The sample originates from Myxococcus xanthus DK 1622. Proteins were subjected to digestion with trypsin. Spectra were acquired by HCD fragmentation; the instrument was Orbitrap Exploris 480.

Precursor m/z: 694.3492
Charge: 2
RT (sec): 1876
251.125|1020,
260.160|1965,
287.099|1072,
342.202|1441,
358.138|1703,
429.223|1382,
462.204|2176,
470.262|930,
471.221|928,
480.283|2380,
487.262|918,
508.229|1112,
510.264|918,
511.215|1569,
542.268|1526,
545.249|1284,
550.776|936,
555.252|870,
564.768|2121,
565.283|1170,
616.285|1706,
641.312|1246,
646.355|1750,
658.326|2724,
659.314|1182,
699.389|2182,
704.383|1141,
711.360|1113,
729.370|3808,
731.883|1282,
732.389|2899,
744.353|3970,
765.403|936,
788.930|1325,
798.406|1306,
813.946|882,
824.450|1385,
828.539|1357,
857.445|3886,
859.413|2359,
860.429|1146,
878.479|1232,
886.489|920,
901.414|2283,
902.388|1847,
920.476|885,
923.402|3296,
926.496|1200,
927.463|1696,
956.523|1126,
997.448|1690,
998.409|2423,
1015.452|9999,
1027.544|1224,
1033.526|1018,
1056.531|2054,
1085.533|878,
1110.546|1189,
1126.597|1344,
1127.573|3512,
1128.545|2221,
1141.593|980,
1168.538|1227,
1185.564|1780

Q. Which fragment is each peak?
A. 260.160 [y3 +GAL], 342.202 [b3 +LLD], 470.262 [b4 +Q], 658.326 [b6 +GM], 729.370 [b7 +A], 901.414 [b9 +GD], 1015.452 [b10 +N], 1128.545 [b11 +I], 1185.564 [b12 +G], 510.264 [b5-NH3], 711.360 [b7-H2O], 997.448 [b10-H2O], 998.409 [b10-NH3], 1110.546 [b11-H2O], 1168.538 [b12-NH3], 287.099 [GDN internal], 358.138 [AGDN internal]

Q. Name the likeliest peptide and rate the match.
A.
* LLDQGMAGDNIGAL - 99%

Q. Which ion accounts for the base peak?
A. The ion at m/z 1015.452 is b10, corresponding to the first 10 residues (LLDQGMAGDN), charge 1+.

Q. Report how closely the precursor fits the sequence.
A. The theoretical value, m/z 694.3479, yields a relative error of +1.8 ppm.

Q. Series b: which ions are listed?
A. b3, b4, b6, b7, b9, b10, b11 and b12.